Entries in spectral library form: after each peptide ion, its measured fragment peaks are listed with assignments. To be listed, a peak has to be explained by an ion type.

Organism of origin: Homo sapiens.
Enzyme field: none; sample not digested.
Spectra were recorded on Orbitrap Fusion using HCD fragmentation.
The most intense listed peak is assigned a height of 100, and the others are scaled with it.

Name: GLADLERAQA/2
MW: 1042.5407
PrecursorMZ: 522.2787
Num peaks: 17
84.044 17 imm(E-H2O)
86.096 100 imm(L/I)
101.071 13 imm(Q)
143.118 79 a2
171.113 44 b2
200.103 9 y2-H2O
242.150 15 b3
243.134 10 internal LE
357.177 8 b4
445.252 12 y4
477.754 31 b9++
513.268 8 precursor-H2O++
574.295 28 y5
687.379 32 y6
802.407 44 y7
826.442 11 b8
873.442 53 y8
Assignment confidence: 0.99

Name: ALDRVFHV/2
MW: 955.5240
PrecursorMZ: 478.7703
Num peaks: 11
86.096 100 imm(L/I)
110.071 78 imm(H)
118.086 15 y1
120.080 26 imm(F)
157.133 21 a2
185.129 9 b2
255.145 13 y2
420.231 9 b7++
456.256 14 b4
674.398 22 a6
702.393 34 b6
Assignment confidence: 0.90

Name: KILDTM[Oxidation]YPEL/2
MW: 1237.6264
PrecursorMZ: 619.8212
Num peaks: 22
86.096 32 imm(L/I)
132.102 21 y1
136.076 41 imm(Y)
199.108 22 internal PE-CO
227.103 40 internal PE
243.134 14 y2-H2O
286.177 10 b5++
340.187 13 y3-H2O
355.271 12 b3
358.198 75 y3
364.119 7 internal DTM[Oxidation]
470.297 14 b4
489.753 8 b8++
521.262 10 y4
554.274 27 b9++
610.814 24 precursor-H2O++
718.380 26 b6
817.447 11 b7-CH4SO
853.448 13 a7
881.444 100 b7
997.451 7 y8
1107.539 32 b9
Assignment confidence: 0.99